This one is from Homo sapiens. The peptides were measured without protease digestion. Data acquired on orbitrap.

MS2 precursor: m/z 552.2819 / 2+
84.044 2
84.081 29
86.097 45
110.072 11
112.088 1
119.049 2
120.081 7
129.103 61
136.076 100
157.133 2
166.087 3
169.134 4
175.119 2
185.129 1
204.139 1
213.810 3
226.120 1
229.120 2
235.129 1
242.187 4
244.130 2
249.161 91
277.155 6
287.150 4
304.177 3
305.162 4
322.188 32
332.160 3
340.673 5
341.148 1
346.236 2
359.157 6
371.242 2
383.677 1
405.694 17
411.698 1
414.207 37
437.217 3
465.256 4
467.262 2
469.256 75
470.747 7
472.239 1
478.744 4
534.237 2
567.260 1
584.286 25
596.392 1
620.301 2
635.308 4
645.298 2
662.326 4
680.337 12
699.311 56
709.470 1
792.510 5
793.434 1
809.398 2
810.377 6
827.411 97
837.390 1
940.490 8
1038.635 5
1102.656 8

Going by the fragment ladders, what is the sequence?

For precursor m/z 552.2819 and charge 2+: neutral mass 1102.549 Da.

y series, read from the C-terminus, starting from water plus a proton (19.018):
y1 166.087: +147.069 = F
y2 322.188: +156.101 = R
y3 469.256: +147.068 = F
y4 584.286: +115.030 = D
y5 699.311: +115.025 = D
y6 827.411: +128.100 = K
y7 940.490: +113.079 = L/I
How far from the last y ion to MH+? 163.07 = Y

b ions, from the N-terminus, starting at a proton (1.007):
b2 277.155: +276.148 = a gap that fits L/I + Y (order open)
b? 635.308: +358.153 = an unresolved gap
The last b ion falls 450.24 short of MH+ minus water, which corresponds to an unresolved gap

Sequence matched: YIKDDFRF (theoretical mass 1102.545 Da). The mass differences alone cannot distinguish L from I.

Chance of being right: 99%
Identified fragments: 84.081 (imm(K-NH3)), 86.097 (imm(L/I)), 112.088 (imm(R-NH3)), 120.081 (imm(F)), 136.076 (imm(Y)), 166.087 (y1), 242.187 (IK internal), 244.130 (KD internal), 249.161 (a2), 277.155 (b2), 304.177 (y2-H2O), 305.162 (y2-NH3), 322.188 (y2), 359.157 (KDD internal), 405.694 (y6-NH3^2), 414.207 (y6^2), 469.256 (y3), 470.747 (y7^2), 472.239 (IKDD internal), 567.260 (y4-NH3), 584.286 (y4), 635.308 (b5), 699.311 (y5), 809.398 (y6-H2O), 810.377 (y6-NH3), 827.411 (y6), 940.490 (y7)